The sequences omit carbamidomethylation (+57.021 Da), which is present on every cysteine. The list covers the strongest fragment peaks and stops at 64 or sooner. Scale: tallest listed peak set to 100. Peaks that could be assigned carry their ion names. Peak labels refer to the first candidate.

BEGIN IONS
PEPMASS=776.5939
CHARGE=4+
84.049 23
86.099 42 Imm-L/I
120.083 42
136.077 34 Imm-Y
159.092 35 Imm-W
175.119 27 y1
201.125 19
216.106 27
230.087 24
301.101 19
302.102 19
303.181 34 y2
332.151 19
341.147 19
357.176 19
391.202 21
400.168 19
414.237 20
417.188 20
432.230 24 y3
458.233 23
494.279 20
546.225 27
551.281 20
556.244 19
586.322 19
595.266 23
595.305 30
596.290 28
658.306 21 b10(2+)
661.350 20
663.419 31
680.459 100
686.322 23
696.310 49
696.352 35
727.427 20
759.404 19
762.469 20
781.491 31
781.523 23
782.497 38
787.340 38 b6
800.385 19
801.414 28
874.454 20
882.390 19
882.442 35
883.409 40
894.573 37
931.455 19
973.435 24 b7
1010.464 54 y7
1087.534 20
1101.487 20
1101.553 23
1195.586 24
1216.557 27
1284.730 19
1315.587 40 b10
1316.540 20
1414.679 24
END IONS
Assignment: VDWDDRWINDVEDSYGQQWTYEQR, 90%
Modifications: none
Theoretical neutral mass: 3102.3380 Da
Mass error: +2.7 ppm
Share of listed intensity explained: 22%
Bonds covered: 7 of 23
Source protein: Sodium/potassium-transporting ATPase subunit alpha-1 (ATP1A1, P05023)
Position in protein: 888-911
Organism: Homo sapiens
Precursor neutral mass: 3102.346 Da
Order not fixed by the main ion series: V1-R6, I8-D10, V11-Q17, Q18-Y21

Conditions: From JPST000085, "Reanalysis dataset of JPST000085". organism=Homo sapiens. Experimental condition: strain: 585A1 induced pluripotent stem cell line; material: cells. Peptides were generated by digestion with trypsin. Instrument for these spectra: TripleTOF 5600.